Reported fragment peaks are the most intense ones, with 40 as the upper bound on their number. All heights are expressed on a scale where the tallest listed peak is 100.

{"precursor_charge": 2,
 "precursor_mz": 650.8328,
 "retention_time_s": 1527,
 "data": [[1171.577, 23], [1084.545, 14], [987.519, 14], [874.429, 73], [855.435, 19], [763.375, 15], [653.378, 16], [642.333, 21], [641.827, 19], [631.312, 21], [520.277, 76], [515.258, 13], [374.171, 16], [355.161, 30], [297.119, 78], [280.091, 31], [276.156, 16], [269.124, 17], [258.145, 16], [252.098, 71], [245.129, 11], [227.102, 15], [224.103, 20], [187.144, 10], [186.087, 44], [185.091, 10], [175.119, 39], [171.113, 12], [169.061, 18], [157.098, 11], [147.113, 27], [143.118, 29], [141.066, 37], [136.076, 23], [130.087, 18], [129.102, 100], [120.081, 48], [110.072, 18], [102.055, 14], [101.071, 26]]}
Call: (cam)-QQLPEQPFEK
Confidence: 80%
Other candidates: none
Observed mass: 1299.651 Da
Ion assignments: 147.113 y(1), 276.156 y(2), 520.277 y(4), 874.429 y(7), 987.519 y(8), 186.087 b(1), 129.102 y(1)-18, 130.087 y(1)-17, 258.145 y(2)-18, 631.312 y(5)-17, 297.119 b(2)-17, 763.375 b(6)-18, 641.827 precursor-18^2, 227.102 PE internal, 245.129 PF internal, 355.161 PEQ internal, 374.171 PFE internal, 101.071 imm(Q), 102.055 imm(E), 120.081 imm(F), 642.333 precursor-18^2 M+1

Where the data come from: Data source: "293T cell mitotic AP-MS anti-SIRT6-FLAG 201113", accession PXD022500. The sample was sourced from Homo sapiens. Paclitaxel-arrested 293T cells lysed, anti-FLAG immunoprecipitation, SDS-PAGE, in-gel tryptic digestion; nano-LC C18 120 min gradient, Q Exactive HF-X DDA, ion trap CID MS/MS; Sequest HT/Proteome Discoverer and SAINT scoring. The sample: strain: HEK293T; material: cells; treatment: paclitaxel (mitotic arrest); time: mitosis; medium: DMEM with 10% fetal bovine serum; extract: anti-FLAG immunoprecipitation, in-gel digest. The proteins were cleaved with trypsin. The fragmentation method was HCD.